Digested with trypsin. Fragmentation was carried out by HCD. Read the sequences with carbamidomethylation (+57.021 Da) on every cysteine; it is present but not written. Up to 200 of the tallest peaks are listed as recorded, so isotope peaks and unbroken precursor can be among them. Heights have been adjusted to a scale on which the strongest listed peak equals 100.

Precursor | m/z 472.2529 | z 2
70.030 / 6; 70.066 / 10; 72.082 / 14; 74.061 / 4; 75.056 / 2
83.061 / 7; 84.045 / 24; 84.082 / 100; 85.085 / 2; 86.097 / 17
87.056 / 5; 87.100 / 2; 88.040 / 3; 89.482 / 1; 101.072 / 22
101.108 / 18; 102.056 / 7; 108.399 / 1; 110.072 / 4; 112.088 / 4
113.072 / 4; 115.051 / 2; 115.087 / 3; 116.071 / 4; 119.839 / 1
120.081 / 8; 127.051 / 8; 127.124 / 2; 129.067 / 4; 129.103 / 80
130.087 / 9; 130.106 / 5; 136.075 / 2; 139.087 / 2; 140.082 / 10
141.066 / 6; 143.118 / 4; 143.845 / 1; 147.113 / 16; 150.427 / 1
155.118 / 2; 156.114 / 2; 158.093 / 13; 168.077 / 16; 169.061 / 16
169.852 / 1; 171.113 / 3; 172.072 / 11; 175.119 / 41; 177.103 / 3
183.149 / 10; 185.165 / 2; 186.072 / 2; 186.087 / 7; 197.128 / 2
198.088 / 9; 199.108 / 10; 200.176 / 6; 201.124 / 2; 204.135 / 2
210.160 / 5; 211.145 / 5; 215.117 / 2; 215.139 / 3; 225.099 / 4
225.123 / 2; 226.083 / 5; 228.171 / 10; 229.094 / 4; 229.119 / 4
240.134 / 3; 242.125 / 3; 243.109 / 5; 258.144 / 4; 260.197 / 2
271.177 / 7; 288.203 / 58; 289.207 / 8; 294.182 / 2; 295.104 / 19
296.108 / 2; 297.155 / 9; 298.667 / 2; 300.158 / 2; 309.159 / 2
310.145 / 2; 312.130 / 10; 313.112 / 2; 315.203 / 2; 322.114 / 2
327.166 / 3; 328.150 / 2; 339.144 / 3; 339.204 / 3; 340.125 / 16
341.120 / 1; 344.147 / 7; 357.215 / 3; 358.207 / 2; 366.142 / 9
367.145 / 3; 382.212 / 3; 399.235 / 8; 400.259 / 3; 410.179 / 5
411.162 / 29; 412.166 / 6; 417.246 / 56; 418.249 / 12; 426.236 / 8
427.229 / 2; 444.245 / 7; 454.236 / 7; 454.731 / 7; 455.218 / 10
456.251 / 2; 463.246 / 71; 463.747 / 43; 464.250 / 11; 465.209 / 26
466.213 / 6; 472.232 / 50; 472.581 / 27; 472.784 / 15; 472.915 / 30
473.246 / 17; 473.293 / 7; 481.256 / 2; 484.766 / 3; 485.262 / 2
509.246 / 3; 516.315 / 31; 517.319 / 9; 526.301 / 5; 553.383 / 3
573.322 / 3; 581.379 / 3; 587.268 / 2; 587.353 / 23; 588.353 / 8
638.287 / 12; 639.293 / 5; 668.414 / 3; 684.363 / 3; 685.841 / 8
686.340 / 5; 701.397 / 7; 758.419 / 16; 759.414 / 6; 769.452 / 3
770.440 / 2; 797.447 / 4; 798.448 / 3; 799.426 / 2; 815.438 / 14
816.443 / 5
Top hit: QGGNAVEIR - almost certain, 99%
PTMs: none
Chemical formula: C38H66N14O14
Monoisotopic mass: 942.4883 Da
Backbone bonds with an ion: 8 of 8
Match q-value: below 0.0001
Order not fixed by the main ion series: none
Fragment matches:
mz,ion
463.246,precursor-H2O^2+
288.203,y2
417.246,y3
463.747,precursor-H2O^2+ M+1
175.119,y1
516.315,y4
411.162,b5-NH3
84.045,E-H2O immonium
587.353,y5
101.072,a1
86.097,L/I immonium
169.061,b2-NH3
758.419,y7
168.077,b2-H2O
340.125,b4-NH3
72.082,V immonium
815.438,y8
158.093,a2
638.287,b7-H2O
418.249,y3 M+1
172.072,internal GN
464.250,precursor-H2O^2+ M+2
517.319,y4 M+1
588.353,y5 M+1
289.207,y2 M+1
399.235,y3-H2O
271.177,y2-NH3
102.056,E immonium
701.397,y6
186.087,b2
412.166,b5-NH3 M+1
243.109,b3
87.056,N immonium
410.179,b5-H2O
816.443,y8 M+1
639.293,b7-H2O M+1
226.083,b3-NH3
229.094,internal GGN
112.088,R-NH3 immonium
229.119,internal VE
143.118,internal AV-CO
225.099,b3-H2O
339.144,b4-H2O
171.113,internal AV
684.363,y6-NH3
509.246,b6-H2O
294.182,y5^2+
201.124,internal VE-CO
115.051,internal GG
300.158,internal AVE
87.100,L/I immonium M+1
215.117,a3